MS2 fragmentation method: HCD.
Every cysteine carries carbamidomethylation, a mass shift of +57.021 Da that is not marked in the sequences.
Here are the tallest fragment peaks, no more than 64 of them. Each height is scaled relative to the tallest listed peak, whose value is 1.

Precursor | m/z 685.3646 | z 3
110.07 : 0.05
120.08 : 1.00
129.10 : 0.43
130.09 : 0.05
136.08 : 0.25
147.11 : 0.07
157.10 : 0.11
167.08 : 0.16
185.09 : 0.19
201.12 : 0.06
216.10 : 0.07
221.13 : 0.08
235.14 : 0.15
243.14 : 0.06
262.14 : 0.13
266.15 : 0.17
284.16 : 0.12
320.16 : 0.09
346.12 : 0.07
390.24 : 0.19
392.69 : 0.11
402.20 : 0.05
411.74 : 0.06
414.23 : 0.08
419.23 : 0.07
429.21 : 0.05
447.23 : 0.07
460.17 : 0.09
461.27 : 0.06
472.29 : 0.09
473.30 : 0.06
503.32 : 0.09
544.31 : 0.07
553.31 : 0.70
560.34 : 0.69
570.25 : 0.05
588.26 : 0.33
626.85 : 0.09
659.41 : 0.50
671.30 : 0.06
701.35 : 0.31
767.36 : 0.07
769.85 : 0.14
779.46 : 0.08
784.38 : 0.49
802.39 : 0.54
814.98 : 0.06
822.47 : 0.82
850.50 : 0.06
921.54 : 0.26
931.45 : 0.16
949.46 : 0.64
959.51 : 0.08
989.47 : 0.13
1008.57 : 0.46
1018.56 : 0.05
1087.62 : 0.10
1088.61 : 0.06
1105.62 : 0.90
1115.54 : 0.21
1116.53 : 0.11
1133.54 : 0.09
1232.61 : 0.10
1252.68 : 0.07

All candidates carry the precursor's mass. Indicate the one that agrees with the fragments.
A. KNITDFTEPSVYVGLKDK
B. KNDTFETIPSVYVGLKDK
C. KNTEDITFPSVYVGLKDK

Result: C, KNTEDITFPSVYVGLKDK. Counting the matched b and y ions gives 17 for A, 17 for B and 22 for C.

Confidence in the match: very high, 99%
Labelled peaks: 120.08: F immonium; 1105.62: y10; 822.47: y7; 553.31: y10(2+); 560.34: y5; 949.46: b8; 802.39: b7; 659.41: y6; 784.38: b7-H2O; 1008.57: y9; 129.10: y1-H2O; 588.26: b5; 701.35: b6; 921.54: y8; 136.08: Y immonium; 1115.54: b10-H2O; 185.09: internal-PS; 390.24: y3; 266.15: internal-PSV-H2O; 931.45: b8-H2O; 167.08: internal-PS-H2O; 262.14: y2; 284.16: internal-PSV; 392.69: b7-H2O(2+); 1116.53: b10-NH3; 157.10: internal-VG; 1087.62: y10-H2O; 1232.61: b11; 626.85: y11(2+); 503.32: y4; 320.16: internal-YVG; 1133.54: b10; 460.17: internal-NTED; 414.23: internal-GLKD; 447.23: internal-PSVY; 147.11: y1; 1252.68: y11; 346.12: internal-TED; 544.31: y10-H2O(2+); 419.23: internal-VYVG; 216.10: internal-NT; 411.74: y7(2+); 1088.61: y10-NH3; 461.27: y8(2+); 243.14: b2; 570.25: b5-H2O; 130.09: y1-NH3